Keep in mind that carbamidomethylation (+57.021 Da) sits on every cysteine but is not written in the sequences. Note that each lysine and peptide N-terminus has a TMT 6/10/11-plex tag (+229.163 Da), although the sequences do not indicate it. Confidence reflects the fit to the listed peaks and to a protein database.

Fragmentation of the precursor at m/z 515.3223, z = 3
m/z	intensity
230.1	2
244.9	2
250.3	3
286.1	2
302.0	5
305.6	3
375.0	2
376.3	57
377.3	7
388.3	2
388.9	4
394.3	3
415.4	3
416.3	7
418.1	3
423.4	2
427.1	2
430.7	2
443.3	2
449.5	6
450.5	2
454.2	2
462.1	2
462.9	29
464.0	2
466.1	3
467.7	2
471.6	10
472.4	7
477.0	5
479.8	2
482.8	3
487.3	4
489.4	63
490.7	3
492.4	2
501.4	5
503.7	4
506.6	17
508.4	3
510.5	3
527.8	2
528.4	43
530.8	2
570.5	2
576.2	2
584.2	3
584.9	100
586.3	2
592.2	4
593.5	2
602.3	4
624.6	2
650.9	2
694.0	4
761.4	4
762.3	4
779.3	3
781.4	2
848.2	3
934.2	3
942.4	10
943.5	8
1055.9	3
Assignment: LYSVSYLLK [high] / FLINPELIISR [very low]
The evidence is split between these peptides.
Elemental formula: C69[13C]8H124N12[15N]2O18
Intensity explained: 68%
Bond coverage: 5 of 8
Order not fixed by the main ion series: L1-Y2, V4-Y6
Ions assigned (top candidate): {"y1": 376.3, "y1 iso1": 377.3, "b6-H2O++": 462.9, "b6++": 471.6, "y2": 489.4, "b2": 506.6, "b7++": 528.4, "b8++": 584.9, "b3": 593.5, "y3": 602.3, "b6": 942.4}

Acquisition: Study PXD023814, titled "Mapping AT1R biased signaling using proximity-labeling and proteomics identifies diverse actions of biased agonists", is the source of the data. The sample was prepared from Homo sapiens. Sample details: material: cells (streptavidin-enriched proximity-labeled proteins); genotype: doxycycline-inducible AT1R-APEX overexpression; extract: biotin-streptavidin enrichment; method: TMT multiplexed labeling, Orbitrap. The protein sample was treated with trypsin for digestion. The fragments were produced by CID. MS2 resolution: low (0.5 m/z tolerance).